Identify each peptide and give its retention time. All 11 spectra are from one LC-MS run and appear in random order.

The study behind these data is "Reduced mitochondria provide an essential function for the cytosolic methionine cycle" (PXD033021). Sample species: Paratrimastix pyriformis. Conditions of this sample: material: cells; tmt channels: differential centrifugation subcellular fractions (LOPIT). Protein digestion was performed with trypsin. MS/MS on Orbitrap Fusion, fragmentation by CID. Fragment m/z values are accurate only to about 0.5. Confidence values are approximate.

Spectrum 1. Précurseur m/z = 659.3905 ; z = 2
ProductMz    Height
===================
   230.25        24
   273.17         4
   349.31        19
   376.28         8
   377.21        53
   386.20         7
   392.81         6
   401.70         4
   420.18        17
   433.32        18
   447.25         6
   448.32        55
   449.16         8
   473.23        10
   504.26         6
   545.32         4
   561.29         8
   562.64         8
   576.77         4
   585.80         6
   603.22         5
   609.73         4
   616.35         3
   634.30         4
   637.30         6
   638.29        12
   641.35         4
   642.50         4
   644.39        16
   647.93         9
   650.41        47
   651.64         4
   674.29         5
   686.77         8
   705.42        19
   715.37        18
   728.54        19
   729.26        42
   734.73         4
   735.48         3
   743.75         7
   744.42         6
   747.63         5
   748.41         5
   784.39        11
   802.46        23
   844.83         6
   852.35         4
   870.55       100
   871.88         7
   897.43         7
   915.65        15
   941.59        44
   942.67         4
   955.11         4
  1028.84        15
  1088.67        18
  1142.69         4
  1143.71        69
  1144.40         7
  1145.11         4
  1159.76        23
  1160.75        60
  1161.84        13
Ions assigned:
| m/z | ion |
|---|---|
| 273.17 | y2-17 |
| 349.31 | a1 |
| 377.21 | b1 |
| 386.20 | y3-17 |
| 420.18 | a2 |
| 448.32 | b2 |
| 449.16 | b2 M+1 |
| 545.32 | b3 |
| 616.35 | a4 |
| 644.39 | b4 |
| 650.41 | parent-18^2+ |
| 715.37 | b5 |
| 802.46 | b6 |
| 870.55 | y8 |
| 915.65 | b7 |
| 941.59 | y9 |
| 942.67 | y9 M+1 |
| 1143.71 | b9 |
Potential peptides:
  [TMT6plex]-FAPVASLLDR [0.99]
Eluted at 123.4 min

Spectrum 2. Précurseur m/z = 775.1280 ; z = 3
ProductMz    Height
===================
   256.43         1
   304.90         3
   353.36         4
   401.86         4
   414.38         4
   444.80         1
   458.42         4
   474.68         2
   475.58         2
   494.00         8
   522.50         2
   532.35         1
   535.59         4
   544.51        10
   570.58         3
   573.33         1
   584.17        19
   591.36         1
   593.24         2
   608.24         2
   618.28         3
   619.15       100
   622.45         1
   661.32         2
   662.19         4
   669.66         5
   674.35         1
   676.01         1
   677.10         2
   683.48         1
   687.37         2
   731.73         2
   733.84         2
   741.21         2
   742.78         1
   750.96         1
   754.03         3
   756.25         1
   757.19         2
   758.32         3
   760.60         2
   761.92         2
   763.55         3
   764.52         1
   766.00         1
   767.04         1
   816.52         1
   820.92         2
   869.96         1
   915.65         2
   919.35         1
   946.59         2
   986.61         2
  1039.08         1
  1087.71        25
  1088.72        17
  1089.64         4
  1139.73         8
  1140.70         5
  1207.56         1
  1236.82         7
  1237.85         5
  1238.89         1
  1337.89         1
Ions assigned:
| m/z | ion |
|---|---|
| 304.90 | b4^2+ |
| 353.36 | b5^2+ |
| 401.86 | b6^2+ |
| 414.38 | b2 |
| 458.42 | b7^2+ |
| 494.00 | b8^2+ |
| 535.59 | b9-18^2+ |
| 544.51 | b9^2+ |
| 570.58 | y8^2+ |
| 584.17 | b10-18^2+ |
| 619.15 | y9^2+ |
| 669.66 | y10^2+ |
| 946.59 | y16-18^2+ |
| 986.61 | b8 |
| 1087.71 | b9 |
| 1088.72 | b9 M+1 |
| 1139.73 | y8 |
| 1140.70 | y8 M+1 |
| 1236.82 | y9 |
| 1237.85 | y9 M+1 |
Potential peptides:
  [TMT6plex]-ALPPPPLATPPPEPTLEK[TMT6plex] [0.99]
Eluted at 125.6 min

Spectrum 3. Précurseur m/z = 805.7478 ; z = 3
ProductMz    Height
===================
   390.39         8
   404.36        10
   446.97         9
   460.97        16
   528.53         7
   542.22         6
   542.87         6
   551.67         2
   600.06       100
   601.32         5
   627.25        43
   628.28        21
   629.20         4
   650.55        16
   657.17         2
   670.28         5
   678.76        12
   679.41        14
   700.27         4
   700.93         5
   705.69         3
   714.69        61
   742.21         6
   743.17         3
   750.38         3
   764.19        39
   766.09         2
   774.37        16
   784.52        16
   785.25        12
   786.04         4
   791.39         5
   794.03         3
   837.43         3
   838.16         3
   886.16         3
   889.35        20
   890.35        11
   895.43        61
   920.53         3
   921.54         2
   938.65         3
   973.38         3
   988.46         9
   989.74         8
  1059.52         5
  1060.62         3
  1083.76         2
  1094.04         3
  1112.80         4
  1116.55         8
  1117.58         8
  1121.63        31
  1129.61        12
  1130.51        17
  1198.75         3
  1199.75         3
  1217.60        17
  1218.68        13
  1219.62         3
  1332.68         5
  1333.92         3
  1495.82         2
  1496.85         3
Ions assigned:
| m/z | ion |
|---|---|
| 404.36 | b3^2+ |
| 460.97 | b4^2+ |
| 600.06 | b6^2+ |
| 627.25 | y5 |
| 628.28 | y5 M+1 |
| 650.55 | b7^2+ |
| 678.76 | b8^2+ |
| 714.69 | b9^2+ |
| 742.21 | y6 |
| 743.17 | y6 M+1 |
| 764.19 | b10^2+ |
| 837.43 | b11^2+ |
| 889.35 | y7 |
| 890.35 | y7 M+1 |
| 895.43 | b12^2+ |
| 920.53 | b4 |
| 921.54 | b4 M+1 |
| 938.65 | b13^2+ |
| 988.46 | y8 |
| 1059.52 | y9 |
| 1060.62 | y9 M+1 |
| 1083.76 | b5 |
| 1116.55 | y10 |
| 1198.75 | b6 |
| 1217.60 | y11 |
| 1218.68 | y11 M+1 |
| 1332.68 | y12 |
| 1495.82 | y13 |
Potential peptides:
  [TMT6plex]-K[TMT6plex]GYLYDTGAVFDSSYDR [0.99]
Eluted at 104.6 min

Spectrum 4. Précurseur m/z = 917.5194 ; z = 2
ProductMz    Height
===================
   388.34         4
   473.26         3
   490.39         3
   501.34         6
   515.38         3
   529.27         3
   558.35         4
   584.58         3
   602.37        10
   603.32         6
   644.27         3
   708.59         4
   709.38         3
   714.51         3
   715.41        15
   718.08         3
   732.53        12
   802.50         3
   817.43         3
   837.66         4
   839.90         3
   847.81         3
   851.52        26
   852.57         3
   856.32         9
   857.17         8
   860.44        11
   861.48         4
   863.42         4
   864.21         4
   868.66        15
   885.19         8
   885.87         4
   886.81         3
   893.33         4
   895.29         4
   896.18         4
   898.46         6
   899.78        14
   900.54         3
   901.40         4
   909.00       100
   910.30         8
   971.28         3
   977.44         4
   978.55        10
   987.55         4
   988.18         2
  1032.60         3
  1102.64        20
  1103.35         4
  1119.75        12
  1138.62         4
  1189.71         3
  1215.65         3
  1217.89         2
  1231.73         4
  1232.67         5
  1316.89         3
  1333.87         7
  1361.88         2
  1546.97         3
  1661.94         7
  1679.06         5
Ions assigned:
| m/z | ion |
|---|---|
| 388.34 | b2 |
| 490.39 | y2 |
| 501.34 | b3 |
| 602.37 | b4 |
| 714.51 | y4-18 |
| 715.41 | b5 |
| 732.53 | y4 |
| 802.50 | b6 |
| 851.52 | b12^2+ |
| 898.46 | b7-18 |
| 901.40 | y6-17 |
| 909.00 | parent-18^2+ |
| 987.55 | b8 |
| 1032.60 | y7 |
| 1102.64 | b9 |
| 1119.75 | y8 |
| 1215.65 | y9-17 |
| 1231.73 | b10 |
| 1232.67 | y9 |
| 1333.87 | y10 |
Potential peptides:
  [TMT6plex]-GTITISNADELK[TMT6plex]N [0.99]
Eluted at 93.1 min

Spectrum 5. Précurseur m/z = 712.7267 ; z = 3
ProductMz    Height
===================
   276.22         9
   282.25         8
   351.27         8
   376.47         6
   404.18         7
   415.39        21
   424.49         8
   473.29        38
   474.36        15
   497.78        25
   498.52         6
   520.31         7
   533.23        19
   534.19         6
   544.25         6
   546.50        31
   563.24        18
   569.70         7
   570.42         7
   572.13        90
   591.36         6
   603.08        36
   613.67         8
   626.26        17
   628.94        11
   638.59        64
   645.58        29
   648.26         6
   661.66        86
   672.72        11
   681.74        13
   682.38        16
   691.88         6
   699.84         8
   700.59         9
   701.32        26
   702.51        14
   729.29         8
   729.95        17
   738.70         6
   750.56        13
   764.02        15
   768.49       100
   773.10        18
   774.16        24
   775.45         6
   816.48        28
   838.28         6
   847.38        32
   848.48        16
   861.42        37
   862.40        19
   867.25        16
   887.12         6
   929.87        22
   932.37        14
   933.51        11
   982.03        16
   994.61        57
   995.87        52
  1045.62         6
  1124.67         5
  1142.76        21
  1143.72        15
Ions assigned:
| m/z | ion |
|---|---|
| 276.22 | y2 |
| 404.18 | y3 |
| 533.23 | y4 |
| 534.19 | y4 M+1 |
| 546.50 | b8^2+ |
| 572.13 | y10^2+ |
| 603.08 | b9^2+ |
| 638.59 | b10^2+ |
| 645.58 | y11^2+ |
| 681.74 | b11^2+ |
| 700.59 | b5 |
| 738.70 | b12^2+ |
| 774.16 | y6 |
| 847.38 | b6 |
| 848.48 | b6 M+1 |
| 861.42 | y7 |
| 862.40 | y7 M+1 |
| 867.25 | b14^2+ |
| 932.37 | y8 |
| 933.51 | y8 M+1 |
| 982.03 | b16^2+ |
| 994.61 | b7 |
| 1045.62 | y9 |
| 1124.67 | y10-18 |
| 1142.76 | y10 |
| 1143.72 | y10 M+1 |
Potential peptides:
  [TMT6plex]-QIGATFFPIASIQEQTR [0.99]
Eluted at 135.7 min

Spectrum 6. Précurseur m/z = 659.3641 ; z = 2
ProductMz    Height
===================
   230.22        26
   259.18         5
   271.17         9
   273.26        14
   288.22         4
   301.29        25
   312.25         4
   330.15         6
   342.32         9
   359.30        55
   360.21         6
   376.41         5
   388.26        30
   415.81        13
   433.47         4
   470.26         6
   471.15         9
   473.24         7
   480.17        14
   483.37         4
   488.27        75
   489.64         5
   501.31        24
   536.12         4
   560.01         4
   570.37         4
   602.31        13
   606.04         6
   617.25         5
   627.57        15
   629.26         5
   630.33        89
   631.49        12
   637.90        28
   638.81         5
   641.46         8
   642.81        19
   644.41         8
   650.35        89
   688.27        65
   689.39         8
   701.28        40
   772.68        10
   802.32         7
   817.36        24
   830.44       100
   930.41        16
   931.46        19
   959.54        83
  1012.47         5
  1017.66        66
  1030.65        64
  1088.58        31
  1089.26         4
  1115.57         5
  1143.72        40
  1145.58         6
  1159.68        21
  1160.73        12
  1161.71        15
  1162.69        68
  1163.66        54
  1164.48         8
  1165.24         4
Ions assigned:
| m/z | ion |
|---|---|
| 271.17 | y2-17 |
| 273.26 | a1 |
| 288.22 | y2 |
| 301.29 | b1 |
| 342.32 | y3-17 |
| 359.30 | y3 |
| 388.26 | b2 |
| 470.26 | y4-18 |
| 471.15 | y4-17 |
| 473.24 | a3 |
| 483.37 | b3-18 |
| 488.27 | y4 |
| 501.31 | b3 |
| 602.31 | a4 |
| 617.25 | y5 |
| 630.33 | b4 |
| 631.49 | b4 M+1 |
| 650.35 | parent-18^2+ |
| 688.27 | y6 |
| 689.39 | y6 M+1 |
| 701.28 | b5 |
| 817.36 | y7 |
| 830.44 | b6 |
| 930.41 | y8 |
| 931.46 | a7 |
| 959.54 | b7 |
| 1012.47 | b8-18 |
| 1017.66 | y9 |
| 1030.65 | b8 |
| 1115.57 | a9 |
| 1143.72 | b9 |
Potential peptides:
  [TMT6plex]-ASIEAEEALR [0.99]
Eluted at 74.2 min

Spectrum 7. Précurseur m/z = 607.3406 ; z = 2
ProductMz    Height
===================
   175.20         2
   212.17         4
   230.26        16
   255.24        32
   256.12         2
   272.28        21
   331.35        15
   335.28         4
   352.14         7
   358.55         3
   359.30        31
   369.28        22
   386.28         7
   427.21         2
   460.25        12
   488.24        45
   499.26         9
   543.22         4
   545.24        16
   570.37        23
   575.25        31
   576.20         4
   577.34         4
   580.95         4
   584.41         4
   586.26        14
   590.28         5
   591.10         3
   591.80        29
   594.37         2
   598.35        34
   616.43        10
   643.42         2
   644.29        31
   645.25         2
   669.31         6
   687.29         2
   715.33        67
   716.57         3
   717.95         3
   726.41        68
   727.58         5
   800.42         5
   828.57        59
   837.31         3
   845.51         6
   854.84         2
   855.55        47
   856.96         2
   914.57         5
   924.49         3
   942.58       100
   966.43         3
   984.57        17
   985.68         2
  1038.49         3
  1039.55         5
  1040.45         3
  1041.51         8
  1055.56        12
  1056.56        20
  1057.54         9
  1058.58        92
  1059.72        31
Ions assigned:
| m/z | ion |
|---|---|
| 175.20 | y1 |
| 272.28 | y2 |
| 331.35 | a1 |
| 335.28 | y6^2+ |
| 359.30 | b1 |
| 369.28 | y3-17 |
| 386.28 | y3 |
| 460.25 | a2 |
| 488.24 | b2 |
| 499.26 | y4 |
| 545.24 | b3 |
| 570.37 | y5 |
| 598.35 | parent-18^2+ |
| 616.43 | a4 |
| 644.29 | b4 |
| 645.25 | b4 M+1 |
| 669.31 | y6 |
| 715.33 | b5 |
| 726.41 | y7 |
| 727.58 | y7 M+1 |
| 828.57 | b6 |
| 855.55 | y8 |
| 914.57 | a7 |
| 924.49 | b7-18 |
| 942.58 | b7 |
| 1039.55 | b8 |
| 1040.45 | b8 M+1 |
Potential peptides:
  [TMT6plex]-EEGVAINPR [0.99]
Eluted at 57.7 min

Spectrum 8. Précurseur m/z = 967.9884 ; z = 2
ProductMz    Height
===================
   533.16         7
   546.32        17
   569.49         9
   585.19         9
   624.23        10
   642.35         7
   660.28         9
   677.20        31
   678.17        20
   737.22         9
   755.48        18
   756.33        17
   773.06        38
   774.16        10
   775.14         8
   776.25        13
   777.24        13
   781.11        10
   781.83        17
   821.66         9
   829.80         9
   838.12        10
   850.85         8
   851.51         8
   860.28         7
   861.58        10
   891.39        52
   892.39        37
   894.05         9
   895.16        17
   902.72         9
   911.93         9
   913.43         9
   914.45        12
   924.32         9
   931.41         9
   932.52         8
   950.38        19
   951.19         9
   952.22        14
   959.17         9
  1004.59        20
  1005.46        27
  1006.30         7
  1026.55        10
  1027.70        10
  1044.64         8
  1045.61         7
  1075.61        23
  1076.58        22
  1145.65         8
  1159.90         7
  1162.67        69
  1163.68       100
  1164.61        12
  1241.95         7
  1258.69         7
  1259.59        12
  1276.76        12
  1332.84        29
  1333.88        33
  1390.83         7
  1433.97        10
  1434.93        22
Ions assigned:
| m/z | ion |
|---|---|
| 546.32 | y5 |
| 585.19 | b5-18 |
| 642.35 | b6-18 |
| 660.28 | b6 |
| 677.20 | y6 |
| 755.48 | b7-18 |
| 776.25 | y7 |
| 838.12 | y16^2+ |
| 860.28 | b8 |
| 891.39 | y8 |
| 892.39 | y8 M+1 |
| 913.43 | b9-18 |
| 914.45 | b9-17 |
| 931.41 | b9 |
| 959.17 | parent-18^2+ |
| 1004.59 | y9 |
| 1026.55 | b10-18 |
| 1044.64 | b10 |
| 1075.61 | y10 |
| 1145.65 | y11-17 |
| 1162.67 | y11 |
| 1332.84 | y13 |
| 1433.97 | y14 |
Potential peptides:
  EMIQTGISAIDVMNSVAR [0.99]
Eluted at 132.0 min

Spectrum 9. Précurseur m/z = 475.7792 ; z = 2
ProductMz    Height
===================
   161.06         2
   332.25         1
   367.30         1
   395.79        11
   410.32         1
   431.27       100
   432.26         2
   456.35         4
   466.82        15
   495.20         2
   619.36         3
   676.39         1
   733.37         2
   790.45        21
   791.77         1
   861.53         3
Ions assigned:
| m/z | ion |
|---|---|
| 161.06 | y2 |
| 456.35 | b2 |
| 466.82 | parent-18^2+ |
| 495.20 | y6 |
| 619.36 | b3 |
| 676.39 | b4 |
| 733.37 | b5 |
| 790.45 | b6 |
| 861.53 | b7 |
Potential peptides:
  [TMT6plex]-IIYGGGAA [0.99]
Eluted at 94.2 min

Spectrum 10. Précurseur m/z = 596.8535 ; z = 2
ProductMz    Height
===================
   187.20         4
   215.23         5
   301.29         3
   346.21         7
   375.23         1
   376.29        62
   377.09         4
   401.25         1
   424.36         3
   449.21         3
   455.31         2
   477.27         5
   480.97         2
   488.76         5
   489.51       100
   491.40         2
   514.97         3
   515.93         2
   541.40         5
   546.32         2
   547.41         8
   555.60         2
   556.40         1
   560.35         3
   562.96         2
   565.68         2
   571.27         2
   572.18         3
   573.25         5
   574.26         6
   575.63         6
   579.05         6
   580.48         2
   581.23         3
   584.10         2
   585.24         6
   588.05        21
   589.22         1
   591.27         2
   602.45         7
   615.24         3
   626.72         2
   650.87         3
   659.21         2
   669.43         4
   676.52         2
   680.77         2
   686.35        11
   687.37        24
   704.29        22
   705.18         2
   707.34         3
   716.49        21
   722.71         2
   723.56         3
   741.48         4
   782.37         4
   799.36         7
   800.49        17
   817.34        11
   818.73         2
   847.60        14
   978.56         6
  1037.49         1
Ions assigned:
| m/z | ion |
|---|---|
| 187.20 | a2 |
| 215.23 | b2 |
| 346.21 | b3 |
| 376.29 | y1 |
| 377.09 | y1 M+1 |
| 424.36 | y5^2+ |
| 449.21 | a4 |
| 477.27 | b4 |
| 489.51 | y2 |
| 546.32 | y7^2+ |
| 573.25 | b5-18 |
| 574.26 | b5-17 |
| 588.05 | parent-18^2+ |
| 591.27 | b5 |
| 602.45 | y3 |
| 686.35 | b6-18 |
| 687.37 | b6-17 |
| 704.29 | b6 |
| 705.18 | b6 M+1 |
| 716.49 | y4 |
| 799.36 | b7-18 |
| 800.49 | b7-17 |
| 817.34 | b7 |
| 847.60 | y5 |
| 978.56 | y6 |
Potential peptides:
  TLMMNLLK[TMT6plex] [0.99]
Eluted at 110.8 min

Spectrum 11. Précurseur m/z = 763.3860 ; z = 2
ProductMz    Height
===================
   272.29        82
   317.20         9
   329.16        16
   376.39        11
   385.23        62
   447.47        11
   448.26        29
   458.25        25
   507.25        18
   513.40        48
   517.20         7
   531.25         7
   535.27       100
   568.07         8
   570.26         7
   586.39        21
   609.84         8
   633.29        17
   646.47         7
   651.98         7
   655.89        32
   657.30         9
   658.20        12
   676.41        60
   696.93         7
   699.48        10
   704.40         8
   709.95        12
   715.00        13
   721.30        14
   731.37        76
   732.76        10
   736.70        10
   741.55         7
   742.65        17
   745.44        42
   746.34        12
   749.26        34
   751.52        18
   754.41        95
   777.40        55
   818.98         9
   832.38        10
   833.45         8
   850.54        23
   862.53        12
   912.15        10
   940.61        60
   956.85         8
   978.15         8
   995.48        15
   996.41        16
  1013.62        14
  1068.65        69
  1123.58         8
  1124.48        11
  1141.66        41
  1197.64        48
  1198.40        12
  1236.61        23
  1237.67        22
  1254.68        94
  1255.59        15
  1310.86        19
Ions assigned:
| m/z | ion |
|---|---|
| 272.29 | y2 |
| 329.16 | b3 |
| 385.23 | y3 |
| 458.25 | b4 |
| 513.40 | y4 |
| 535.27 | y8^2+ |
| 586.39 | b5 |
| 655.89 | y10^2+ |
| 676.41 | y5 |
| 731.37 | b6-18 |
| 754.41 | parent-18^2+ |
| 777.40 | y6 |
| 832.38 | b7-18 |
| 850.54 | b7 |
| 940.61 | y7 |
| 995.48 | b8-18 |
| 996.41 | b8-17 |
| 1013.62 | b8 |
| 1068.65 | y8 |
| 1123.58 | b9-18 |
| 1124.48 | b9-17 |
| 1141.66 | b9 |
| 1197.64 | y9 |
| 1236.61 | b10-18 |
| 1254.68 | b10 |
| 1255.59 | b10 M+1 |
| 1310.86 | y10 |
Potential peptides:
  NTLEQYTYQIPR [0.99]
Eluted at 86.9 min